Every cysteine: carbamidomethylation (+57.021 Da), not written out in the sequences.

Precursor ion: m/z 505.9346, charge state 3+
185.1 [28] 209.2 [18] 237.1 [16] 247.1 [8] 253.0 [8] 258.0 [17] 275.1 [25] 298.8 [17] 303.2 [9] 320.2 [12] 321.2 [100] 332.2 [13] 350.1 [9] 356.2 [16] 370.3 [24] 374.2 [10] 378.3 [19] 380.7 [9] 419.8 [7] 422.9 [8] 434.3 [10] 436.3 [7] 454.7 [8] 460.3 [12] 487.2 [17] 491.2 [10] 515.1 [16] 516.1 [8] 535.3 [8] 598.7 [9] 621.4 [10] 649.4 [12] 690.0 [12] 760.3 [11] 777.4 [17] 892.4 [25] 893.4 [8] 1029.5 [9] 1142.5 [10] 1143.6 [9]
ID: HHVLHDQNVDK[Label:13C(6)15N(2)]R[Label:13C(6)15N(4)]
Est. probability: 99%
Modified residues: a heavy SILAC label on K11 and a heavy SILAC label on R12 | Monoisotopic mass: 1514.7821 Da | Mass error: -0.1 ppm | Explained intensity: 72% | Taxon: Homo sapiens | Precursor neutral mass: 1514.782 Da
Peak identities:
185.1 [28][y1] 209.2 [18][?] 237.1 [16][?] 247.1 [8][a2] 253.0 [8][?] 258.0 [17][?] 275.1 [25][b2] 298.8 [17][?] 303.2 [9][y2-H2O] 320.2 [12][?] 321.2 [100][y2] 332.2 [13][?] 350.1 [9][?] 356.2 [16][b3-H2O] 370.3 [24][b6 2+] 374.2 [10][b3] 378.3 [19][?] 380.7 [9][?] 419.8 [7][?] 422.9 [8][?] 434.3 [10][b7 2+] 436.3 [7][y3] 454.7 [8][?] 460.3 [12][y11 3+] 487.2 [17][b4] 491.2 [10][b8 2+] 515.1 [16][y8 2+] 516.1 [8][?] 535.3 [8][y4] 598.7 [9][b10 2+] 621.4 [10][y10 2+] 649.4 [12][y5] 690.0 [12][y11 2+] 760.3 [11][y6-NH3] 777.4 [17][y6] 892.4 [25][y7] 893.4 [8][y7 isotope] 1029.5 [9][y8] 1142.5 [10][y9] 1143.6 [9][y9 isotope]

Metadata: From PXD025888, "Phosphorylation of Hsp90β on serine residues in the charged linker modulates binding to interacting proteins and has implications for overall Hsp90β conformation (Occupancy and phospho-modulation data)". Material from Homo sapiens was analysed. These spectra were measured on Orbitrap Fusion. Expect fragment mass errors of up to 0.5 m/z.